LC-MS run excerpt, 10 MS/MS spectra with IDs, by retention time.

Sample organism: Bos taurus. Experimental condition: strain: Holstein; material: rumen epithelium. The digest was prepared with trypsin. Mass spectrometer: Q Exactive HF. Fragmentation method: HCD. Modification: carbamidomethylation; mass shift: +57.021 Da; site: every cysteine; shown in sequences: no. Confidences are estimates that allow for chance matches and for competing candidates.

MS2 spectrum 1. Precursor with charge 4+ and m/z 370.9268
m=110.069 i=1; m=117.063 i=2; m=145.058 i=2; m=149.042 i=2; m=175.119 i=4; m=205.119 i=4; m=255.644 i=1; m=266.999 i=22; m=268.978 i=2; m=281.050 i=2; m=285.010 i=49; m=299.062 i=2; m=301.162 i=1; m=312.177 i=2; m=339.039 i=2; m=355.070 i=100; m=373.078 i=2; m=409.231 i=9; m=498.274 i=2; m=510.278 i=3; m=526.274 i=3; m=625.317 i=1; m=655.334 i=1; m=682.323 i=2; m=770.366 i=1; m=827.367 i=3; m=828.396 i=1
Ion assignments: 110.069 [imm H]; 145.058 [b2]; 175.119 [y1]; 205.119 [y3^2]; 255.644 [y4^2]; 312.177 [y2]; 409.231 [y3]; 510.278 [y4]; 625.317 [y5]; 682.323 [y6]
Peptide matches:
1. GSGSRPGAEGDTPHR (0.90)
Share of listed intensity explained: 14%; Observed mass: 1479.678 Da

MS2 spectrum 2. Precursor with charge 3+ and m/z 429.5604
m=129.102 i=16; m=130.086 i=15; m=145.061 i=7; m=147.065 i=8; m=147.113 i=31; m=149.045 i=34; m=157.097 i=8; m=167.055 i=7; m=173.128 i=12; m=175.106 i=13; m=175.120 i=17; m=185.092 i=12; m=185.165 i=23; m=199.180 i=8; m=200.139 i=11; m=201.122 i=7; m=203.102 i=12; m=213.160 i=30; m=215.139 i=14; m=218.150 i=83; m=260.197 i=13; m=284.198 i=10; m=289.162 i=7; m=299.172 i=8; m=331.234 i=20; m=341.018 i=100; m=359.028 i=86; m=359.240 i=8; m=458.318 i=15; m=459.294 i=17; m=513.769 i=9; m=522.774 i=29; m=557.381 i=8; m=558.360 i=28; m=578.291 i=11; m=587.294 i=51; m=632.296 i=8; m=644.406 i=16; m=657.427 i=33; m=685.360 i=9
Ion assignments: 175.120 [y1]; 215.139 [a2]; 513.769 [y8-18^2]; 522.774 [y8^2]; 578.291 [y9-18^2]; 587.294 [y9^2]; 685.360 [y5-17]
Peptide matches:
1. IEENVEELRR (0.90)
Share of listed intensity explained: 16%; Observed mass: 1285.659 Da

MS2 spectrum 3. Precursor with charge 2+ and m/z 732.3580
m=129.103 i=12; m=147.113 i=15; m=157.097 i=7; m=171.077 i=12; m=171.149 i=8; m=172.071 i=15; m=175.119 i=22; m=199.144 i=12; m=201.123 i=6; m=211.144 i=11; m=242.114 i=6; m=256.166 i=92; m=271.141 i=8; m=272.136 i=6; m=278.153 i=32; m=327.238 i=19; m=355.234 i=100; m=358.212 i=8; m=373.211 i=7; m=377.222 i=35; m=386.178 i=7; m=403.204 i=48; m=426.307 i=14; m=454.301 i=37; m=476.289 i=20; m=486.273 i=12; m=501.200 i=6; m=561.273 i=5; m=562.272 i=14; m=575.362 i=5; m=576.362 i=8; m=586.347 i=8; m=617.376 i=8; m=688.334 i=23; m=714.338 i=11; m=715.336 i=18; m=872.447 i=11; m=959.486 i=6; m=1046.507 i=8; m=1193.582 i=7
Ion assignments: 129.103 [y1-18]; 147.113 [y1]; 172.071 [b2]; 271.141 [b3]; 358.212 [y3]; 872.447 [y9]; 959.486 [y10]; 1046.507 [y11]; 1193.582 [y12]
Peptide matches:
1. GNVFSSPTASGTPNK (0.90)
Share of listed intensity explained: 13%; Observed mass: 1462.701 Da

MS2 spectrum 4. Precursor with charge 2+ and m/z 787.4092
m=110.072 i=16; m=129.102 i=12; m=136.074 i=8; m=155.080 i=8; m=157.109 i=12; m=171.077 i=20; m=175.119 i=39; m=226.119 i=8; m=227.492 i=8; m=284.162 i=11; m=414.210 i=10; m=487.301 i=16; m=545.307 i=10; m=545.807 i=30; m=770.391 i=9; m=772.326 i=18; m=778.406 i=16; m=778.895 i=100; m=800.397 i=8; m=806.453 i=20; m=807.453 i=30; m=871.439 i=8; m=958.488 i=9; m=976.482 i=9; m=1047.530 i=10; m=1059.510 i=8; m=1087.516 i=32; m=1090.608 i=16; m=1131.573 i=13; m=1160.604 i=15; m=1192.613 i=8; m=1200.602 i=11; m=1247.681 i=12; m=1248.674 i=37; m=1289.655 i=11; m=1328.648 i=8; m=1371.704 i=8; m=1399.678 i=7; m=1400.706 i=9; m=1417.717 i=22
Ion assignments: 157.109 [y1-18]; 175.119 [y1]; 414.210 [b3]; 487.301 [y4]; 778.406 [prec-18^2]; 778.895 [prec-17^2]; 800.397 [b7]; 871.439 [b8]; 958.488 [b9]; 976.482 [y9]; 1047.530 [y10]; 1087.516 [b10]; 1160.604 [y11]; 1200.602 [b11]; 1289.655 [y12]; 1328.648 [b12]; 1371.704 [a13]; 1399.678 [b13]; 1400.706 [y13-17]; 1417.717 [y13]
Peptide matches:
1. RQELAAMASELQAR (0.99)
Share of listed intensity explained: 54%; Observed mass: 1572.804 Da

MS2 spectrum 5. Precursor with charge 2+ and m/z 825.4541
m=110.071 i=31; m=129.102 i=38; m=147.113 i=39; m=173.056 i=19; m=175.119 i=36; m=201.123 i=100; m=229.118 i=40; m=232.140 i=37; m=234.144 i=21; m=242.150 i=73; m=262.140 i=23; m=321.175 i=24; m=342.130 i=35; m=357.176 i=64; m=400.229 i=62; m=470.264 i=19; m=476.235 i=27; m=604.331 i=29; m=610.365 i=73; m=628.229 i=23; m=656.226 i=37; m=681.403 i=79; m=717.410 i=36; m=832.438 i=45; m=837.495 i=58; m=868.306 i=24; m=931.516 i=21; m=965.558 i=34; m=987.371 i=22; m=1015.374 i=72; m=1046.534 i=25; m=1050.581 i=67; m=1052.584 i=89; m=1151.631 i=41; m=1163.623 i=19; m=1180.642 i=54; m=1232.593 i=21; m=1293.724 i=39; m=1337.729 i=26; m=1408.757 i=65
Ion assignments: 175.119 [y1]; 201.123 [a2]; 229.118 [b2]; 242.150 [int(LQ)]; 357.176 [b3]; 400.229 [y3]; 470.264 [b4]; 610.365 [y5]; 681.403 [y6]; 837.495 [y8]; 965.558 [y9]; 1052.584 [y10]; 1163.623 [y11-17]; 1180.642 [y11]; 1293.724 [y12]
Peptide matches:
1. DLQLQSQGVAPLPQR (0.99)
Share of listed intensity explained: 50%; Observed mass: 1648.894 Da
Probable co-eluting peptide: DGSGDSHPDFPEDADVDLKDVDK [z=3] - 147.113 [y1]; 173.056 [b2]; 262.140 [y2]; 476.235 [y4]; 604.331 [y5]; 656.226 [b7]; 717.410 [y6]; 832.438 [y7]; 868.306 [b9]; 1015.374 [b10]; 1046.534 [y9]; 1232.593 [y11]

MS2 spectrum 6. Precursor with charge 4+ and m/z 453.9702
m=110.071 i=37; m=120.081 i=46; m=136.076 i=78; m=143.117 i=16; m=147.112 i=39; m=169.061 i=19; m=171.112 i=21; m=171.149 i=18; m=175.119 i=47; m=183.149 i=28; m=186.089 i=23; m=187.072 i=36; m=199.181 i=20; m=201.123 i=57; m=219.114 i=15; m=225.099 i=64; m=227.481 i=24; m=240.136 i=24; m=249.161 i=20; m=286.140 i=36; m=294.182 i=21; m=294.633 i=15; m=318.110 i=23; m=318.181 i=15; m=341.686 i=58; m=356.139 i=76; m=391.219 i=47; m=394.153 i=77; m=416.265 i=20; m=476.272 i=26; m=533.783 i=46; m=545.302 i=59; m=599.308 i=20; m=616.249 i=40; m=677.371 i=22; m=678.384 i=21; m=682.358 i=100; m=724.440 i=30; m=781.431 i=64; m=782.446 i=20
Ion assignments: 110.071 [imm H]; 136.076 [imm Y]; 143.117 [int(AV-28)]; 171.112 [int(AV)]; 175.119 [y1]; 187.072 [int(DA)]; 225.099 [b2]; 286.140 [int(DAV)]; 318.110 [int(MDA)]; 341.686 [y5^2]; 356.139 [b3]; 391.219 [y6^2]; 416.265 [y3]; 476.272 [y8^2]; 533.783 [y9^2]; 545.302 [y4]; 599.308 [y10^2]; 616.249 [b5]; 682.358 [y5]; 781.431 [y6]
Peptide matches:
1. SHMPYMDAVVHEIQR (0.99)
Share of listed intensity explained: 62%; Observed mass: 1811.852 Da

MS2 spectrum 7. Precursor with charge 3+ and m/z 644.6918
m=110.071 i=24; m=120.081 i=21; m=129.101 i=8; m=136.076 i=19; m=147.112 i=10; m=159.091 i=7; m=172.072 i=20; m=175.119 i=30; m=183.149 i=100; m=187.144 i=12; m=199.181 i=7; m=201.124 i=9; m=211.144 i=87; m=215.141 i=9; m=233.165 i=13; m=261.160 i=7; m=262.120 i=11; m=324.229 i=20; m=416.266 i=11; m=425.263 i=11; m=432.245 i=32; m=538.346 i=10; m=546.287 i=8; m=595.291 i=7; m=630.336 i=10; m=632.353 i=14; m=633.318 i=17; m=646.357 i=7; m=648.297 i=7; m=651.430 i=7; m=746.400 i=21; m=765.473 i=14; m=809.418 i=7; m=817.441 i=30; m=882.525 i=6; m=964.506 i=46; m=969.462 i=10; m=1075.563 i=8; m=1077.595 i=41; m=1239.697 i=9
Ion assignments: 110.071 [imm H]; 120.081 [imm F]; 172.072 [b2]; 175.119 [y1]; 261.160 [y4-17^2]; 425.263 [y3]; 538.346 [y4]; 651.430 [y5]; 765.473 [y6]; 1239.697 [y10]
Peptide matches:
1. GNLASIHNFNVNLIIHR (0.90)
Share of listed intensity explained: 20%; Observed mass: 1931.054 Da

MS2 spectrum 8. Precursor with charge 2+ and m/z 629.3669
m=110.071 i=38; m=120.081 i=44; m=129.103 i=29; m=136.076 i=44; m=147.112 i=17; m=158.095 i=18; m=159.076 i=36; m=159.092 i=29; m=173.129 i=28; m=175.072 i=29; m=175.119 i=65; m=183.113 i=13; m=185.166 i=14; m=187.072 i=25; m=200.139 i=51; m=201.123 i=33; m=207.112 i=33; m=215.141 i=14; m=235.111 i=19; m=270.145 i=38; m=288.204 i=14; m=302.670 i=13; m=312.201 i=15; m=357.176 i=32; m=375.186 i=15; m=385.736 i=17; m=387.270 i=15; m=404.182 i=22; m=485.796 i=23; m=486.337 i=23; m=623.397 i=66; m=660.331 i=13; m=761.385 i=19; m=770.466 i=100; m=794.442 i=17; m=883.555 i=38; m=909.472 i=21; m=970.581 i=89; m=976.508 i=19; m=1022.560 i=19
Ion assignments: 110.071 [imm H]; 120.081 [imm F]; 158.095 [y1-17]; 173.129 [int(SL-28)]; 175.072 [b2]; 175.119 [y1]; 183.113 [int(SL-18)]; 201.123 [int(SL)]; 270.145 [b3-18]; 288.204 [y2]; 312.201 [y5^2]; 357.176 [b4-18]; 375.186 [b4]; 385.736 [y6^2]; 387.270 [y3]; 485.796 [y8^2]; 486.337 [y4]; 623.397 [y5]; 770.466 [y6]; 883.555 [y7]; 970.581 [y8]
Peptide matches:
1. SSLSLFHVVLR (0.99)
Share of listed intensity explained: 62%; Observed mass: 1256.719 Da

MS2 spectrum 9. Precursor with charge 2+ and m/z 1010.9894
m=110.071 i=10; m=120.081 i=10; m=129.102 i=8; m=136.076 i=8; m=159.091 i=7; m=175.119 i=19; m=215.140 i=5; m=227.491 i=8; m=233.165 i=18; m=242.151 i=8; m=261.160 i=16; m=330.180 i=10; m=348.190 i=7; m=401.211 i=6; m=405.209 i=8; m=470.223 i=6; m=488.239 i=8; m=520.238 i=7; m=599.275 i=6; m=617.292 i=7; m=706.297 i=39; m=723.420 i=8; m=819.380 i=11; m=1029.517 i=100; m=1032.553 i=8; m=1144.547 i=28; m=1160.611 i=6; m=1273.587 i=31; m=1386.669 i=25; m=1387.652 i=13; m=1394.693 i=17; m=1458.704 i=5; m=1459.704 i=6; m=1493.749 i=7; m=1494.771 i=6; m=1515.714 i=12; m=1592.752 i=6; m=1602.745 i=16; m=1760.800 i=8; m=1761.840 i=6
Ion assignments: 120.081 [imm F]; 175.119 [y1]; 233.165 [a2]; 261.160 [b2]; 330.180 [b3-18]; 348.190 [b3]; 401.211 [b4-18]; 405.209 [y3]; 520.238 [y4]; 617.292 [b6-18]; 706.297 [y6]; 819.380 [y7]; 1029.517 [y9]; 1144.547 [y10]; 1273.587 [y11]; 1386.669 [y12]; 1515.714 [y13]; 1602.745 [y14]; 1760.800 [y16]
Peptide matches:
1. LFSASELEDPLIGEDTER (0.99)
Share of listed intensity explained: 70%; Observed mass: 2019.964 Da

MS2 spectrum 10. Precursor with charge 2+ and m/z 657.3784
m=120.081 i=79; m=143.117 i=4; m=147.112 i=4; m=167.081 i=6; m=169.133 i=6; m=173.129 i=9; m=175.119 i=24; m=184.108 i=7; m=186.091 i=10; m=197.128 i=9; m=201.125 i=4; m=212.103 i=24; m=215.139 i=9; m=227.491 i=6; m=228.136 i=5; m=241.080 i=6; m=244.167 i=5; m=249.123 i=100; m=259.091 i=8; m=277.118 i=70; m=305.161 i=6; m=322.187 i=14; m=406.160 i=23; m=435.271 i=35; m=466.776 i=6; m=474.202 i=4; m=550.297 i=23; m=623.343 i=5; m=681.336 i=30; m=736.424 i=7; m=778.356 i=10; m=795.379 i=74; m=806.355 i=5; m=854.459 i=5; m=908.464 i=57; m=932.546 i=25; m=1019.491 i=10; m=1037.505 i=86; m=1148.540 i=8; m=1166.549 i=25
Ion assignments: 143.117 [a2]; 147.112 [y1]; 466.776 [y8^2]; 623.343 [y5]; 736.424 [y6]; 932.546 [y8]
Peptide matches:
1. GLPNPVLYLAEK (0.90)
Share of listed intensity explained: 6%; Observed mass: 1312.742 Da
Probable co-eluting peptide: FEELNMDLFR [z=2] - 175.119 [y1]; 277.118 [b2]; 322.187 [y2]; 406.160 [b3]; 435.271 [y3]; 550.297 [y4]; 681.336 [y5]; 795.379 [y6]; 908.464 [y7]; 1037.505 [y8]; 1166.549 [y9]